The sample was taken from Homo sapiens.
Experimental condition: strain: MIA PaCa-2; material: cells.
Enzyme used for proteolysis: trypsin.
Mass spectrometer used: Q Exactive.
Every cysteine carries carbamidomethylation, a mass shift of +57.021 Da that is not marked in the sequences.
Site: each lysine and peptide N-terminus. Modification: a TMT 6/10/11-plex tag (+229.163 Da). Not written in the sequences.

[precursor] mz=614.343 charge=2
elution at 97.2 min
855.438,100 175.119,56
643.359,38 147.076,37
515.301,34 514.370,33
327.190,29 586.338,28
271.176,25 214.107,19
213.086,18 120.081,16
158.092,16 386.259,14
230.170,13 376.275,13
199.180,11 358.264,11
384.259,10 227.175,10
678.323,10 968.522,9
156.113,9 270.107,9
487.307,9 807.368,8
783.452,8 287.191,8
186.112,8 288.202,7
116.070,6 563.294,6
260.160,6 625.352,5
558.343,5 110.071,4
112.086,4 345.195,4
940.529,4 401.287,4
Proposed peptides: {"GVEAGPDLLQ": "99%"}
Modifications: only the fixed ones
Formula: C51[13C]4H91N12[15N]O18
Explained intensity: 55%
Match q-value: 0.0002
Neutral mass: 1226.671 Da
Ions assigned:
| m/z | ion |
|---|---|
| 147.076 | y1 |
| 260.160 | y2 |
| 287.191 | b1 |
| 386.259 | b2 |
| 515.301 | b3 |
| 586.338 | b4 |
| 643.359 | b5 |
| 855.438 | b7 |
| 968.522 | b8 |
| 625.352 | b5-18 |
| 358.264 | a2 |
| 487.307 | a3 |
| 558.343 | a4 |
| 940.529 | a8 |
| 199.180 | internal-LL-28 |
| 213.086 | internal-PD |
| 227.175 | internal-LL |
| 270.107 | internal-GPD |
| 230.170 | tag ion |